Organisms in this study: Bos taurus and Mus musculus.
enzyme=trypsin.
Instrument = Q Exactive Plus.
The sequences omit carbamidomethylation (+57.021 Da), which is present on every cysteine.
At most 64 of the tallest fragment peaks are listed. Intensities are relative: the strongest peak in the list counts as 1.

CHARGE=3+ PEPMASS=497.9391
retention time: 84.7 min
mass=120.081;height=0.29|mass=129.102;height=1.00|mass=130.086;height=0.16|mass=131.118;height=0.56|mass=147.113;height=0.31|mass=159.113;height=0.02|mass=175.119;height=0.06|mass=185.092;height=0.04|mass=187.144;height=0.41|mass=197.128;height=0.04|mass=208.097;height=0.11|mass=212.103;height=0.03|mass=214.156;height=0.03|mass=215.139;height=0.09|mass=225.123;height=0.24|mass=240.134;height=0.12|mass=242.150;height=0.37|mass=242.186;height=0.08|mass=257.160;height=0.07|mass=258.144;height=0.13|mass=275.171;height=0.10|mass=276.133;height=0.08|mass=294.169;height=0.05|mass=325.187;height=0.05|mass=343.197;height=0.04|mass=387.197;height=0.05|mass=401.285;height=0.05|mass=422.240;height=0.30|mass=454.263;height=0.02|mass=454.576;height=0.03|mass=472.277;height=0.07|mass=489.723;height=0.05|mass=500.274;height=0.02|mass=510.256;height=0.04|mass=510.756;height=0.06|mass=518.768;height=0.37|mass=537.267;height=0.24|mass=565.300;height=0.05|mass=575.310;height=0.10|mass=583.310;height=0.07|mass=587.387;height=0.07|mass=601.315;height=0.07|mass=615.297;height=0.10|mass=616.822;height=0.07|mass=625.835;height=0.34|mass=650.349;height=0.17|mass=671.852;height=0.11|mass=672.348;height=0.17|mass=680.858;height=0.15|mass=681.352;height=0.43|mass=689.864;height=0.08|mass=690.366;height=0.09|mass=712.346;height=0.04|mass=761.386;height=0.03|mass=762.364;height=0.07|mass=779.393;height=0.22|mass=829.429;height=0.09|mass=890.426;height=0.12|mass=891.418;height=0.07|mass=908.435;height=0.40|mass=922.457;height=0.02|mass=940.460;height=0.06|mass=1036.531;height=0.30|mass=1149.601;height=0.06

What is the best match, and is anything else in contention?
LQTLKEELDFQK, 0.99

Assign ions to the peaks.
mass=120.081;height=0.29 [Imm-F]|mass=129.102;height=1.00 [y1-H2O]|mass=130.086;height=0.16 [y1-NH3]|mass=131.118;height=0.56 [none]|mass=147.113;height=0.31 [y1]|mass=159.113;height=0.02 [none]|mass=175.119;height=0.06 [none]|mass=185.092;height=0.04 [none]|mass=187.144;height=0.41 [int. TL-CO]|mass=197.128;height=0.04 [int. TL-H2O]|mass=208.097;height=0.11 [none]|mass=212.103;height=0.03 [none]|mass=214.156;height=0.03 [a2]|mass=215.139;height=0.09 [int. TL]|mass=225.123;height=0.24 [b2-NH3]|mass=240.134;height=0.12 [none]|mass=242.150;height=0.37 [b2]|mass=242.186;height=0.08 [int. LK]|mass=257.160;height=0.07 [y2-H2O]|mass=258.144;height=0.13 [y2-NH3]|mass=275.171;height=0.10 [y2]|mass=276.133;height=0.08 [int. FQ]|mass=294.169;height=0.05 [none]|mass=325.187;height=0.05 [b3-H2O]|mass=343.197;height=0.04 [b3]|mass=387.197;height=0.05 [none]|mass=401.285;height=0.05 [none]|mass=422.240;height=0.30 [y3]|mass=454.263;height=0.02 [none]|mass=454.576;height=0.03 [none]|mass=472.277;height=0.07 [int. TLKE]|mass=489.723;height=0.05 [none]|mass=500.274;height=0.02 [int. LKEE]|mass=510.256;height=0.04 [y8-NH3++]|mass=510.756;height=0.06 [none]|mass=518.768;height=0.37 [y8++]|mass=537.267;height=0.24 [y4]|mass=565.300;height=0.05 [none]|mass=575.310;height=0.10 [y9++]|mass=583.310;height=0.07 [none]|mass=587.387;height=0.07 [none]|mass=601.315;height=0.07 [none]|mass=615.297;height=0.10 [none]|mass=616.822;height=0.07 [none]|mass=625.835;height=0.34 [y10++]|mass=650.349;height=0.17 [y5]|mass=671.852;height=0.11 [none]|mass=672.348;height=0.17 [none]|mass=680.858;height=0.15 [y11-H2O++]|mass=681.352;height=0.43 [y11-NH3++]|mass=689.864;height=0.08 [y11++]|mass=690.366;height=0.09 [y11++ M+1]|mass=712.346;height=0.04 [none]|mass=761.386;height=0.03 [y6-H2O]|mass=762.364;height=0.07 [y6-NH3]|mass=779.393;height=0.22 [y6]|mass=829.429;height=0.09 [none]|mass=890.426;height=0.12 [y7-H2O]|mass=891.418;height=0.07 [none]|mass=908.435;height=0.40 [y7]|mass=922.457;height=0.02 [none]|mass=940.460;height=0.06 [none]|mass=1036.531;height=0.30 [y8]|mass=1149.601;height=0.06 [none]

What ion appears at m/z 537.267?
mz=537.267; ion=y4; description=the last 4 residues (DFQK), charge 1+